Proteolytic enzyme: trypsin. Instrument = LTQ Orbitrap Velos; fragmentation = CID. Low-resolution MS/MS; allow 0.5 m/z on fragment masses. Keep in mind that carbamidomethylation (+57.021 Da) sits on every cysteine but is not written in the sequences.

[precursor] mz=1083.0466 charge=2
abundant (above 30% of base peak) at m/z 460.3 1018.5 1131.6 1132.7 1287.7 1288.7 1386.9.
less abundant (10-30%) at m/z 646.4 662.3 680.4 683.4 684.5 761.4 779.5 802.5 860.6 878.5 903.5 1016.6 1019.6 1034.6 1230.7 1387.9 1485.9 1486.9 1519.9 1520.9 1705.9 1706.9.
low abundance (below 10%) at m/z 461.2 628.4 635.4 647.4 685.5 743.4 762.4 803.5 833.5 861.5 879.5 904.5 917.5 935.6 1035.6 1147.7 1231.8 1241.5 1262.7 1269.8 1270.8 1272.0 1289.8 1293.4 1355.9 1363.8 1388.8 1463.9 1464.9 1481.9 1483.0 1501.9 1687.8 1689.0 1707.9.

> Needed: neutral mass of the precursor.
2164.079 Da, calculated as (m/z − 1.00728) × 2.

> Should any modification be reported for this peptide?
Nope.

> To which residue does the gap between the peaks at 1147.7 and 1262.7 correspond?
A residue mass of 115.0, that of aspartate (D), matches the observed gap of 115.0.

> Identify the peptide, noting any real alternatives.
AGSYSDVVVGVLDTGVWPESK (99%)

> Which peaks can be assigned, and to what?
460.3 (y4), 461.2 (y4 13C), 628.4 (y5-H2O), 635.4 (y12-H2O++), 646.4 (y5), 647.4 (y5 13C), 662.3 (b7-H2O), 680.4 (b7), 743.4 (y14++), 761.4 (b8-H2O), 779.5 (b8), 802.5 (y7), 803.5 (y7 13C), 860.6 (b9-H2O), 878.5 (b9), 879.5 (b9 13C), 903.5 (y8), 904.5 (y8 13C), 917.5 (b10-H2O), 935.6 (b10), 1016.6 (b11-H2O), 1018.5 (y9), 1019.6 (y9 13C), 1034.6 (b11), 1035.6 (b11 13C), 1131.6 (y10), 1132.7 (y10 13C), 1147.7 (b12), 1230.7 (y11), 1231.8 (y11 13C), 1262.7 (b13), 1269.8 (y12-H2O), 1287.7 (y12), 1288.7 (y12 13C), 1363.8 (b14), 1386.9 (y13), 1387.9 (y13 13C), 1485.9 (y14), 1486.9 (y14 13C), 1501.9 (b16-H2O), 1519.9 (b16), 1520.9 (b16 13C), 1687.8 (b17-H2O), 1689.0 (b17-H2O 13C), 1705.9 (b17), 1706.9 (b17 13C)